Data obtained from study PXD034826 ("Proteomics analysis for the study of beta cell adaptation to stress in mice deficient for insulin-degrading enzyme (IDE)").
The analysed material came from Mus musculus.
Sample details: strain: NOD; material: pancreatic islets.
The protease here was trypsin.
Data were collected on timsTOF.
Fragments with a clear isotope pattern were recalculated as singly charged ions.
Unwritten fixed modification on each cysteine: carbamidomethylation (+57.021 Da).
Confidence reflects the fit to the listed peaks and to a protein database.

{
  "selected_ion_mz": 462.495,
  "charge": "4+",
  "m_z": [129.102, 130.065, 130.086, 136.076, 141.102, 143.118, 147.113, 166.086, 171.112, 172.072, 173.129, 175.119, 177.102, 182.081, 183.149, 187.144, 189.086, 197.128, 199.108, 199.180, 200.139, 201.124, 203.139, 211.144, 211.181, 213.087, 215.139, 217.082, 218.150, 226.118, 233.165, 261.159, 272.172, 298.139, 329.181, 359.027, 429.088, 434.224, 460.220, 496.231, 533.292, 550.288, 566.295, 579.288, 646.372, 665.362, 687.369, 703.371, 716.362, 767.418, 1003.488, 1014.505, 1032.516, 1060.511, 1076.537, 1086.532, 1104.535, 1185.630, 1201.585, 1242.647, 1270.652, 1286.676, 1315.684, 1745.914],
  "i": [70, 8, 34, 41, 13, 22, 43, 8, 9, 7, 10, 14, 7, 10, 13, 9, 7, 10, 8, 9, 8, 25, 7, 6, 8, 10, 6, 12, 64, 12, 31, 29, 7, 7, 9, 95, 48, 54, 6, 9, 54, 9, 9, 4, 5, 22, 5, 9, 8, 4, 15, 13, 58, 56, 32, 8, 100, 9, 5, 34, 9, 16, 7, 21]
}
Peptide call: unidentified
Measured neutral mass: 1845.951 Da